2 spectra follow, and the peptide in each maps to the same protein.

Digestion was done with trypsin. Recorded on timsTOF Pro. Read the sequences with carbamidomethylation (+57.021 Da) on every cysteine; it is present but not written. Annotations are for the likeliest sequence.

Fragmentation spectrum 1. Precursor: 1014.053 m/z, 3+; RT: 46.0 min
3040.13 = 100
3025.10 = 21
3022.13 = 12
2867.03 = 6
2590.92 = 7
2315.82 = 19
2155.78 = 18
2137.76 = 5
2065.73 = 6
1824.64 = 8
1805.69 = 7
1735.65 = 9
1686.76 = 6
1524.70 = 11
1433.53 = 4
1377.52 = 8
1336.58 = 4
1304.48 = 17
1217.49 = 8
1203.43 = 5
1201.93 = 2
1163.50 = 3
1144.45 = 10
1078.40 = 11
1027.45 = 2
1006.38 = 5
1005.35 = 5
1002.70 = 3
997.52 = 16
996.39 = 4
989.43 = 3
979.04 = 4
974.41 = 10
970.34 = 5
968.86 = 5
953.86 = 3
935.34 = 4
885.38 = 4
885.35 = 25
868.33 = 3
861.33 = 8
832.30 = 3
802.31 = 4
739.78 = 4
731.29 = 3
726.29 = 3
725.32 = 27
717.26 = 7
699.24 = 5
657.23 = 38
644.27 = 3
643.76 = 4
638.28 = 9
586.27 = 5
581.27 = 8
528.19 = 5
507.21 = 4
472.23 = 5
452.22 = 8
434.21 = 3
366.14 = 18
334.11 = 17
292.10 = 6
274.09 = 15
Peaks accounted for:
y3 452.22
y4 581.27
y5 638.28
y6 725.32
y7 885.35
y8 2+ 507.21
y9 1144.45
y10 1304.48
y11 1433.53
y11 2+ 717.26
y13 2+ 832.30
b3 472.23
b4 586.27
b6 861.33
b7 974.41
b9 1217.49
b10 1377.52
b11 2+ 739.78
b16 2155.78
b16 2+ 1078.40
b17 2315.82
b18 2+ 1201.93
y3-H2O 434.21
y7-NH3 868.33
y8-NH3 996.39
y22-NH3 2867.03
b15-H2O 2+ 1005.35
b16-H2O 2137.76
p 3040.13
Assignment: RWENCDIQDCTEECMQCSGENYR, probability 99%

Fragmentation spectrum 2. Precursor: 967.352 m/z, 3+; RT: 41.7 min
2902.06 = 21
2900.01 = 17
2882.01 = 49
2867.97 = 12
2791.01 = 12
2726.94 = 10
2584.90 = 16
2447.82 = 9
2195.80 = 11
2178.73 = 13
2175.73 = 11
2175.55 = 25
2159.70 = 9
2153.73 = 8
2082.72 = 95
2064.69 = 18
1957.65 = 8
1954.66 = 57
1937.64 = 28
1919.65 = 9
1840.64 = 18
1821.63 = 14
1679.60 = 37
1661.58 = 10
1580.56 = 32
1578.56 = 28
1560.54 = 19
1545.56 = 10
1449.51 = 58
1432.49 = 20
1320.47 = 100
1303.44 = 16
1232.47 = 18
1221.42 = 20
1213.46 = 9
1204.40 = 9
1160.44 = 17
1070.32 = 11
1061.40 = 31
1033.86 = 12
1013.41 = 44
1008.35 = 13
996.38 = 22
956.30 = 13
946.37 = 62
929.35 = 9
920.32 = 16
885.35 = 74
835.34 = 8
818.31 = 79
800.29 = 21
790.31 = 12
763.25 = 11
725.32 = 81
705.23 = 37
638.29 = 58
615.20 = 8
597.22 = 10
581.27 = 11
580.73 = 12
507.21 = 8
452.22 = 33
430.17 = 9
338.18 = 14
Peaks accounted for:
y2 338.18
y3 452.22
y4 581.27
y5 638.29
y6 725.32
y7 885.35
y8 1013.41
y8 2+ 507.21
y9 1160.44
y9 2+ 580.73
y10 1320.47
y11 1449.51
y12 1578.56
y13 1679.60
y14 2+ 920.32
y15 1954.66
y16 2082.72
y17 2195.80
y20 2584.90
b3 430.17
b5 705.23
b6 818.31
b7 946.37
b8 1061.40
b9 1221.42
b12 1580.56
b16 2175.73
y8-NH3 996.38
y10-NH3 1303.44
y11-NH3 1432.49
y12-H2O 1560.54
y13-H2O 1661.58
y14-H2O 1821.63
y15-NH3 1937.64
y16-H2O 2064.69
b7-NH3 929.35
b9-NH3 1204.40
a6 790.31
p 2900.01
Assignment: WENCDIQDCTEECM[+15.9949]QCSGENYR, probability 99%

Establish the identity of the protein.
Plasminogen (LOC113120498, A0A6P6RM09, Carassius auratus).

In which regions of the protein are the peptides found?
RWENCDIQDCTEECMQCSGENYR (179-201), WENCDIQDCTEECMQCSGENYR (180-201).

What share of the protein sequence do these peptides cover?
Residue count: 23 covered of 807 total (3%).